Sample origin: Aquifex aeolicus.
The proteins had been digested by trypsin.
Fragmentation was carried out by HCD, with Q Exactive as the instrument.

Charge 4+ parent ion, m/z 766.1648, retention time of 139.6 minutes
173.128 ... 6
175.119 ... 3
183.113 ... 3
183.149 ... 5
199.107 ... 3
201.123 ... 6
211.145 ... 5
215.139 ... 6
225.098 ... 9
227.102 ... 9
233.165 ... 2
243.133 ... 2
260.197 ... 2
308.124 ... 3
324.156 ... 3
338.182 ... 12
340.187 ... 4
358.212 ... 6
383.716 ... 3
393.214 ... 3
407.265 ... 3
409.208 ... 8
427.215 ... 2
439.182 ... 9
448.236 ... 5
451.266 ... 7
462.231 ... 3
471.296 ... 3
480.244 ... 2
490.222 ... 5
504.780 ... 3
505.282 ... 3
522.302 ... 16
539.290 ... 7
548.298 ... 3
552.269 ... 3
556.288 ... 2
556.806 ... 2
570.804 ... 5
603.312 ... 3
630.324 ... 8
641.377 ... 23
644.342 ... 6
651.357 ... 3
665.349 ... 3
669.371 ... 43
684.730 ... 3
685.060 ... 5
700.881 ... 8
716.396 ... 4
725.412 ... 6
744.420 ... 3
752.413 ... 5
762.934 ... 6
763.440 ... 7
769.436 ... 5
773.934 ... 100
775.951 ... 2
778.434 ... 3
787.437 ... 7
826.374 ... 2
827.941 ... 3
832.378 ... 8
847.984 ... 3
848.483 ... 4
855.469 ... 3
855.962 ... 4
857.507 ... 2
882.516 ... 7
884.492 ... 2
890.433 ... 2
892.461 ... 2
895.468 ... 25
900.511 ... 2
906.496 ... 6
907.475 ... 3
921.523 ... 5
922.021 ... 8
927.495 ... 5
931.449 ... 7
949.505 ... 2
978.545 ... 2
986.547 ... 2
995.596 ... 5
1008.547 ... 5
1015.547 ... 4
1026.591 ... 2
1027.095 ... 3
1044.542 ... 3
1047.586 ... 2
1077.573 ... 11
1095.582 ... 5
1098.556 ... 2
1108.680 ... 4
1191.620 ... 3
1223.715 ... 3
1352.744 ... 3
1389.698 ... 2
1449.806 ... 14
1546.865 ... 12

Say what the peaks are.
173.128 is int LS-CO | 183.113 is int LS-H2O | 199.107 is int PE-CO | 201.123 is int LS | 215.139 is int EL-CO | 225.098 is b2 | 227.102 is int PE | 243.133 is int EL | 260.197 is y2 | 308.124 is int SGY | 324.156 is int PPE | 338.182 is b3 | 340.187 is int PEL | 383.716 is b7^2 | 407.265 is y3 | 439.182 is int PPED | 448.236 is b8^2 | 451.266 is b4 | 504.780 is b9^2 | 505.282 is b9^2 isotope | 522.302 is b5 | 539.290 is b10-H2O^2 | 548.298 is b10^2 | 552.269 is int PPEDL | 641.377 is y5 | 651.357 is b6-H2O | 665.349 is int PPEDLL | 669.371 is b6 | 716.396 is y12-H2O^2 | 725.412 is y12^2 | 752.413 is y6-NH3 | 769.436 is y6 | 773.934 is y13^2 | 855.469 is y14^2 | 882.516 is y7 | 895.468 is b8 | 927.495 is y16^2 | 995.596 is y8 | 1008.547 is b9 | 1077.573 is b10-H2O | 1095.582 is b10 | 1108.680 is y9 | 1223.715 is y10 | 1449.806 is y12 | 1546.865 is y13

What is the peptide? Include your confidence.
SHIIAFPELSLSGYPPEDLLLQPHFLK
Certainty: 0.99
Other possibilities: nothing close

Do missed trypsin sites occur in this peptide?
None.

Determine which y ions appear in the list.
y2, y3, y5, y6, y7, y8, y9, y10, y12, y13, y14 and y16.